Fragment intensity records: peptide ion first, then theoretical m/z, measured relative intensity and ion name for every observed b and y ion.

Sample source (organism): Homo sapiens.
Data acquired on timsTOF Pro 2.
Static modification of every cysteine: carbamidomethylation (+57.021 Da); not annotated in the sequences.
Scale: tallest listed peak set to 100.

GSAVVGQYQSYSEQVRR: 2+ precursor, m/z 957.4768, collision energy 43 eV
(315.166,26.6) b4
(414.235,27.9) b5
(558.347,29.1) y4
(687.390,29.1) y5
(977.469,100.0) b10

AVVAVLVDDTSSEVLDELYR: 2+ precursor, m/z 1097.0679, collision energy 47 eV
(270.181,16.1) b3
(338.182,33.5) y2
(341.218,33.9) b4
(440.287,27.4) b5
(451.266,9.3) y3
(553.371,100.0) b6
(580.309,21.0) y4
(652.439,33.1) b7
(695.336,55.2) y5
(767.466,12.9) b8
(808.420,11.7) y6
(907.488,4.0) y7
(983.541,12.1) b10
(1036.531,9.3) y8
(1123.563,26.6) y9
(1210.595,21.0) y10
(1286.647,14.5) b13
(1311.643,10.1) y11
(1426.670,13.3) y12
(1541.697,16.5) y13
(1640.765,19.0) y14

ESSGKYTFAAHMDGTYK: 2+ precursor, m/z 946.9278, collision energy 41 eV
(489.230,100.0) b5
(583.272,45.8) y5
(753.341,42.4) b7
(851.372,45.8) y7
(900.410,16.9) b8
(1140.514,79.6) y10
(1241.562,20.3) y11

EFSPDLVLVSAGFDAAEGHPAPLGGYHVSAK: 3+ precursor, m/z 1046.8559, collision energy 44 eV
(404.250,56.8) y4
(541.309,63.1) y5
(576.230,28.4) b5
(689.314,23.2) b6
(760.386,69.5) y15++
(788.383,79.0) b7
(795.905,25.3) y16++
(901.467,12.6) b8
(990.982,13.7) y20++
(1026.500,65.3) y21++
(1070.016,51.6) y22++
(1087.567,11.6) b10
(1119.551,61.0) y23++
(1176.093,100.0) y24++
(1196.642,22.1) y12
(1225.627,22.1) y25++
(1282.169,47.4) y26++
(1339.682,10.5) y27++
(1388.209,11.6) y28++
(1390.723,42.1) y14
(1431.725,77.9) y29++

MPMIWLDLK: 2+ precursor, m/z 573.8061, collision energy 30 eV
(260.197,30.6) y2
(360.141,16.7) b3
(375.224,100.0) y3
(473.225,38.9) b4
(488.308,75.0) y4
(659.304,31.9) b5
(674.387,97.2) y5
(787.471,63.9) y6
(887.415,29.2) b7
(918.512,66.7) y7
(1015.565,13.9) y8

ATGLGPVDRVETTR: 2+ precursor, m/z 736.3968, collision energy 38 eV
(343.198,19.2) b4
(377.214,84.6) y3
(605.325,92.3) y5
(711.367,44.2) b8
(761.426,23.1) y6
(876.453,48.1) y7
(966.537,100.0) b10
(1095.579,21.2) b11
(1129.596,61.5) y10
(1297.675,21.2) b13

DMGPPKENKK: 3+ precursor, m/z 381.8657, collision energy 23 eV
(275.208,67.7) y2
(372.224,16.1) y6++
(389.251,43.6) y3
(449.261,85.5) y8++
(518.293,16.1) y4
(743.441,83.9) y6
(840.494,100.0) y7